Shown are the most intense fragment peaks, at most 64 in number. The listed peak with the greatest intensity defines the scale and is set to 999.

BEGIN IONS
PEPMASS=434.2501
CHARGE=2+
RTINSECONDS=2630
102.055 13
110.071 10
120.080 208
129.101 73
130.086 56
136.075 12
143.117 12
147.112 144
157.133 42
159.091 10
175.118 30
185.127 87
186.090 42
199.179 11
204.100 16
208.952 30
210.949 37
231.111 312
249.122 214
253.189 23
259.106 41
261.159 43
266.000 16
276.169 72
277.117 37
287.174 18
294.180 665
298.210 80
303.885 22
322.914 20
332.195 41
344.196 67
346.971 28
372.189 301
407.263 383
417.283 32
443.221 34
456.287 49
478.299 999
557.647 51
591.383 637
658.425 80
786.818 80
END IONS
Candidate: EFLALFK
Confidence in the match: 0.99
PTMs: none | Molecular formula: C44H66N8O10 | Calculated monoisotopic mass: 866.4902 Da | Matched intensity: 81% | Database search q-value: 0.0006 | Protein match: Uncharacterized protein (PPAR00522_LOCUS15330, A0A7S0YPK2) | Location: 117-123 | Neutral mass: 866.486 Da
Ions assigned:
102.055 → a1
120.080 → immonium F
129.101 → y1-H2O
130.086 → y1-NH3
147.112 → y1
157.133 → LA-CO internal
185.127 → LA internal
249.122 → a2
259.106 → b2-H2O
261.159 → FL internal
276.169 → y2-H2O
277.117 → b2
294.180 → y2
298.210 → LAL internal
332.195 → FLA internal
372.189 → b3-H2O
407.263 → y3
443.221 → b4-H2O
478.299 → y4
591.383 → y5

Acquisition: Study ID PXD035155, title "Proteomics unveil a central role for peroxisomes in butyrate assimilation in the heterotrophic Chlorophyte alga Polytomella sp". Source organism: Polytomella sp. SAG 198.80. The sample: strain: SAG 198.80; material: cells; medium: HAP medium with acetate (1 gC/L); time: exponential growth phase. Proteolytic enzyme: trypsin. MS used: Q Exactive HF.